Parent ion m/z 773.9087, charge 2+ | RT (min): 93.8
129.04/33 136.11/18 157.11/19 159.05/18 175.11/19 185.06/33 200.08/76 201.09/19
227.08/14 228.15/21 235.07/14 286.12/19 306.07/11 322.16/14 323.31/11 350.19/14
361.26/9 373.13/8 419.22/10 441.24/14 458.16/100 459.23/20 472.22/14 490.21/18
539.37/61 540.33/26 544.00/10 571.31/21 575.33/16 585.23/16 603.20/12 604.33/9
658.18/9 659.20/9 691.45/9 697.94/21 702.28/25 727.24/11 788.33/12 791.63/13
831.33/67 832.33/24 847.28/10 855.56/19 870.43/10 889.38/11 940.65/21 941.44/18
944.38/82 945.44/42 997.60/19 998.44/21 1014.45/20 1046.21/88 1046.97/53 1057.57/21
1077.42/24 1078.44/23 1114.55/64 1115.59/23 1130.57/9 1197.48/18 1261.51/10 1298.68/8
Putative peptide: LATM[+15.9949]GLIEMIPWR
P(correct): 0.99
Other contenders: n/a
Chemical formula: C70H115N17O18S2; Calculated mass: 1545.8047 Da; Mass error: -1.2 ppm; Share of listed intensity explained: 45%; Measured neutral mass: 1545.803 Da; Order not fixed by the main ion series: L1-A2
Fragment ions:
* 157.11 = a2
* 159.05 = imm W
* 175.11 = y1
* 185.06 = b2
* 286.12 = b3
* 361.26 = y2
* 441.24 = y3-NH3
* 458.16 = y3
* 459.23 = y3 isotope
* 472.22 = b5-H2O
* 490.21 = b5
* 571.31 = y4
* 585.23 = b6-H2O
* 603.20 = b6
* 702.28 = y5
* 831.33 = y6
* 832.33 = y6 isotope
* 944.38 = y7
* 945.44 = y7 isotope
* 1057.57 = y8
* 1114.55 = y9
* 1115.59 = y9 isotope
* 1261.51 = y10

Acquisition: The sample was digested using trypsin. MS instrument: Orbitrap Fusion | fragmentation: HCD. Fragment m/z values are accurate only to about 0.5.